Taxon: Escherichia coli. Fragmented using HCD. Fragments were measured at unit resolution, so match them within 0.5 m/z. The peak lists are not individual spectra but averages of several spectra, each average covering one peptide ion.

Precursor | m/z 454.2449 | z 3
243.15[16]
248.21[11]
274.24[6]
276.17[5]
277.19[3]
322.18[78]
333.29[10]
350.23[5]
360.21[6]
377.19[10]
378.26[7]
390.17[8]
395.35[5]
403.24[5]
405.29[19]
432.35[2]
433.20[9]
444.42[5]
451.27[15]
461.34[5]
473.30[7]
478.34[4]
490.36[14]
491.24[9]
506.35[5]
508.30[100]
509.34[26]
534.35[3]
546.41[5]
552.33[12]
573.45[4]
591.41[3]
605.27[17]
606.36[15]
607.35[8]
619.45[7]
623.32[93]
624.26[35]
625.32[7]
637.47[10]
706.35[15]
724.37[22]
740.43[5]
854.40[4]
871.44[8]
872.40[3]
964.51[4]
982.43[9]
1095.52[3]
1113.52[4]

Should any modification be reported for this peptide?
Yes, it bears a heavy SILAC label on L1.

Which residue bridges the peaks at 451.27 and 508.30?
gap=57.03; residue=glycine (G); residue mass=57.02

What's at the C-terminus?
Arginine, written R.

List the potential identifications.
L[Label:13C(6)]KLEFTDGEFR
Conf.: 0.99

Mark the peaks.
248.21 → b2
322.18 → y2
333.29 → a3
433.20 → y3-H2O
451.27 → y3
473.30 → b4-NH3
490.36 → b4
508.30 → y4
509.34 → y4+i
605.27 → y5-H2O
619.45 → b5-H2O
623.32 → y5
624.26 → y5+i
637.47 → b5
706.35 → y6-H2O
724.37 → y6
854.40 → y7-NH3
871.44 → y7
872.40 → y7+i
982.43 → y8-H2O
1095.52 → y9-H2O
1113.52 → y9

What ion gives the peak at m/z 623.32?
It is y5 at m/z 623.32: the last 5 residues (DGEFR), charge 1+.

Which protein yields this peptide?
Enterobactin synthase component F (entF, P11454), residues 227 to 237.

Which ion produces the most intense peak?
For m/z 508.30, the assignment is y4: the last 4 residues (GEFR), charge 1+.

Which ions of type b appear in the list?
b2, b4 and b5.